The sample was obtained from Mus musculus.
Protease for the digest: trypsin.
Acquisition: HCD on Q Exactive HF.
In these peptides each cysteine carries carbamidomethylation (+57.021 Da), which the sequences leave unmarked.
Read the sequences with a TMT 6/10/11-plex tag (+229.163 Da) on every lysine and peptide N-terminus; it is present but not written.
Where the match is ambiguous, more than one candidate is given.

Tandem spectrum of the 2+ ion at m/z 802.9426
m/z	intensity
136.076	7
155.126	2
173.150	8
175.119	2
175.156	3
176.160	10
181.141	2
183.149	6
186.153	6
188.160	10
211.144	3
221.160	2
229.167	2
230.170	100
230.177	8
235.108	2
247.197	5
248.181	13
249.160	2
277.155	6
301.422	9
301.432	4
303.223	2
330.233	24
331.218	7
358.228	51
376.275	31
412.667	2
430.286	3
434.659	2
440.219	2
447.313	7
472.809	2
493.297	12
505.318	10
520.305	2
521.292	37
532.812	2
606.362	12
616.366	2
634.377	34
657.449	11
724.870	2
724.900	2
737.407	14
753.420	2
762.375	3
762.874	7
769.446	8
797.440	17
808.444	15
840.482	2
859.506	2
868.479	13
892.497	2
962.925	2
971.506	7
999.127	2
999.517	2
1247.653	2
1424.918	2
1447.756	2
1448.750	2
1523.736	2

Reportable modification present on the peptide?
No reportable modification.

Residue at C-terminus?
Lysine (K)

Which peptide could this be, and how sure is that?
QYLYAMTEK, probability 99%

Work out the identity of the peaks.
376.275	y1
505.318	y2
606.362	y3
737.407	y4
808.444	y5
971.506	y6
1247.653	y8
358.228	b1
521.292	b2
634.377	b3
797.440	b4
868.479	b5
999.517	b6
616.366	b3-H2O
330.233	a1
493.297	a2
769.446	a4
840.482	a5
235.108	internal YA
249.160	internal YL-CO
277.155	internal YL
440.219	internal YLY
136.076	immonium Y
230.170	cleaved tag

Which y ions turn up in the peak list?
y1, y2, y3, y4, y5, y6 and y8.

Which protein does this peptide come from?
Plexin-A1 (Plxna1, P70206), residues 495 to 503.